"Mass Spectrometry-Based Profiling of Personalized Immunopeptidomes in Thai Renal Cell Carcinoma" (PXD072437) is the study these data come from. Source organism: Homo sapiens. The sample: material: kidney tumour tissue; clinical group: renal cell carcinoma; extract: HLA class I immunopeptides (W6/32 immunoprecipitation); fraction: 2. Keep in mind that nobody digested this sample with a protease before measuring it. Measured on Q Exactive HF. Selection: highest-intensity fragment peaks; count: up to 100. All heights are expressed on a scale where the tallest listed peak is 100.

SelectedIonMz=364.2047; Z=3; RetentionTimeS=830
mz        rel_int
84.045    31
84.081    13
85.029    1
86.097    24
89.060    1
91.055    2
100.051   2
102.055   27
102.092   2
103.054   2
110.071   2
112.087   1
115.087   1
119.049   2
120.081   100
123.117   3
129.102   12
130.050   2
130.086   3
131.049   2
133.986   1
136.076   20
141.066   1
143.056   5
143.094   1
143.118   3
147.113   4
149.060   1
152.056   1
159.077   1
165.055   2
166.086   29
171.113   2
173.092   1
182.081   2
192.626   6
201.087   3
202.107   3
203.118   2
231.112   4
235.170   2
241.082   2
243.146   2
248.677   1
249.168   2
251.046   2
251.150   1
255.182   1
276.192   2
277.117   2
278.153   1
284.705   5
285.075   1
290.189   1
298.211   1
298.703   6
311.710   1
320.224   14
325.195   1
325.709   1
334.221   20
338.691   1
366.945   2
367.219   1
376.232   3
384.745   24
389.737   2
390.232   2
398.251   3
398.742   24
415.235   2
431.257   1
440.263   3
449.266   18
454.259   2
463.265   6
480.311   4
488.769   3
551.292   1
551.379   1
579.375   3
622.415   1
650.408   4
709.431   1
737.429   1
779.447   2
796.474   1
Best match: RARIVAEEF, probability 99%
Error: -0.8 ppm
Share of listed intensity explained: 60%
Species: Homo sapiens
Stretches of unproven order: R1-R3
Ions assigned:
166.086 → y1
192.626 → b3^2
249.168 → b4^2
298.703 → b5^2
334.221 → b6^2
796.474 → b7
398.742 → b7^2
463.265 → b8^2
277.117 → y2-18
367.219 → b3-17
579.375 → b5-17
290.189 → b5-17^2
650.408 → b6-17
325.709 → b6-17^2
779.447 → b7-17
389.737 → b7-18^2
390.232 → b7-17^2
454.259 → b8-18^2
143.118 → VA-28 internal
171.113 → VA internal
173.092 → AE-28 internal
201.087 → AE internal
84.045 → Imm-E-18
86.097 → Imm-L/I
102.055 → Imm-E
112.087 → Imm-R-17
120.081 → Imm-F